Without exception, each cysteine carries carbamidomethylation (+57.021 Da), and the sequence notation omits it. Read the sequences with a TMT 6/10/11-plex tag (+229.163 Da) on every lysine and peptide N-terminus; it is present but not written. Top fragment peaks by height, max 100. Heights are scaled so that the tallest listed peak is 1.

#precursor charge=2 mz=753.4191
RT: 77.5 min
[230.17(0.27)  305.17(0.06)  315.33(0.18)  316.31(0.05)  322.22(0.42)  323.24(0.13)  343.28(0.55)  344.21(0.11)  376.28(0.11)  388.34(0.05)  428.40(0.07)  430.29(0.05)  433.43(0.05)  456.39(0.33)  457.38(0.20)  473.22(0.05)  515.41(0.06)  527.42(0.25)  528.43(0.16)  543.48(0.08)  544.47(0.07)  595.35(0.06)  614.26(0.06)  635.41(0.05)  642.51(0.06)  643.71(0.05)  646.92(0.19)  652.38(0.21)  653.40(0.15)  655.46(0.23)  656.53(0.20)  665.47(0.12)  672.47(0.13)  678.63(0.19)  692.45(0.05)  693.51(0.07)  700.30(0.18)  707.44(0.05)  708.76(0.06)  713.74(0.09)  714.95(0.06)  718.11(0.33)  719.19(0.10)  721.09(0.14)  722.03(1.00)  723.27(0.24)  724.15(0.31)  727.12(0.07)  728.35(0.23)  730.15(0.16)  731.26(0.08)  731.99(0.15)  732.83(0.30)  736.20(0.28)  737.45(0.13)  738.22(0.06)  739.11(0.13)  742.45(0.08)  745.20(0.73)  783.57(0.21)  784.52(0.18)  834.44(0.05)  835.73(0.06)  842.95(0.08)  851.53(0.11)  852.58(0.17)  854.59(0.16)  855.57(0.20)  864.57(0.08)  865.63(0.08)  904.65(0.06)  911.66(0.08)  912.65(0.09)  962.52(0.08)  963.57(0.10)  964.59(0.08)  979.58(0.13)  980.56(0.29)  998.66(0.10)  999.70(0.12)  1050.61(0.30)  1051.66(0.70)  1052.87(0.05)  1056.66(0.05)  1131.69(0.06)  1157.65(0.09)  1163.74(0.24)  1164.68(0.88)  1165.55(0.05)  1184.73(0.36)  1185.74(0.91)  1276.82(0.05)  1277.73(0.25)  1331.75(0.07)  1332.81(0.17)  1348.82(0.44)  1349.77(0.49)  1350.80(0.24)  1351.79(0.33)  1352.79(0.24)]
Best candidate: LLAQQAGSGEFR
Confidence: high, 99%
Calculated mass: 1504.8201 Da | Mass error: +2.4 ppm | Cleavages seen: 10 of 11 | Organism: Homo sapiens | Neutral mass: 1504.824 Da | Residues whose order the peaks leave open: G9-E10
Assignments:
y2-NH3: 305.17
a1: 315.33
y2: 322.22
b1: 343.28
a2: 428.40
b2: 456.39
b3: 527.42
y5: 595.35
y6-NH3: 635.41
y6: 652.38
b4: 655.46
b5: 783.57
y8-NH3: 834.44
y8: 851.53
b6: 854.59
b7: 911.66
y9-NH3: 962.52
y9: 979.58
b8-H2O: 980.56
b8: 998.66
y10: 1050.61
y11: 1163.74
b10: 1184.73
b11: 1331.75

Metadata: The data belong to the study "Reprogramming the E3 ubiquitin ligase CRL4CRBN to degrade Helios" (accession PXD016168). Organism of origin: Homo sapiens. Conditions of this sample: run type: fraction series; strain: Jurkat; material: cells; health: T-cell acute lymphoblastic leukemia cell line; time: 4 hours; tmt channels: vehicle (DMSO) x3, ALV1 1 µM, ALV2 1 µM; fraction: 19. Cleavage enzyme: trypsin. Recorded with CID fragmentation (instrument: Orbitrap Fusion Lumos). Low-resolution MS/MS; allow 0.5 m/z on fragment masses.